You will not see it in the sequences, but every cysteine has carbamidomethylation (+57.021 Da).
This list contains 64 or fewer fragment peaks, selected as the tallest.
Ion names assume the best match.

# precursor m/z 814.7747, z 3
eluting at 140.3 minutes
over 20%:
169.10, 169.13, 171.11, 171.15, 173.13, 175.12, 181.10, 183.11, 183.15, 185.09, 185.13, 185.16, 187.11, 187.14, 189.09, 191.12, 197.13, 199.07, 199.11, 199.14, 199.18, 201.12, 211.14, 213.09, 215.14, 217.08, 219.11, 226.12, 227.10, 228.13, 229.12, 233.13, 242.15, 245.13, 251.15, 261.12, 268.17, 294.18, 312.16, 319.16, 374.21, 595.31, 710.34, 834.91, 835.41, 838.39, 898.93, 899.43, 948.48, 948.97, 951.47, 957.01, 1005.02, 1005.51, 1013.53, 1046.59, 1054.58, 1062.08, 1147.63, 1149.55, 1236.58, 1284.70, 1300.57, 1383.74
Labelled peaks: [(175.12, "y1"), (1046.59, "y9"), (1147.63, "y10"), (1284.70, "y11"), (1383.74, "y12"), (957.01, "y17++"), (1062.08, "y19++"), (219.11, "b2"), (191.12, "a2")]
Top candidate: AFTPLTSNVQVHTSLEQLSTIR [90%]
Chemical formula: C107H176N30O35
Calculated monoisotopic mass: 2441.2914 Da
Bond coverage: 8 of 21
Source protein: Phosphoethanolamine N-methyltransferase 2 (pmt-2, Q22993)
Protein positions: 42-63
Taxon: Caenorhabditis elegans
Measured neutral mass: 2441.302 Da
Cleavage: one end was not made by the enzyme

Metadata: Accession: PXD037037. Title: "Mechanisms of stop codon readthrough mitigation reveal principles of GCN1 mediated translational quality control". Organisms in this study: Caenorhabditis elegans and Homo sapiens. Peptides were produced with trypsin as the protease. Which instrument and fragmentation? Q Exactive HF and HCD.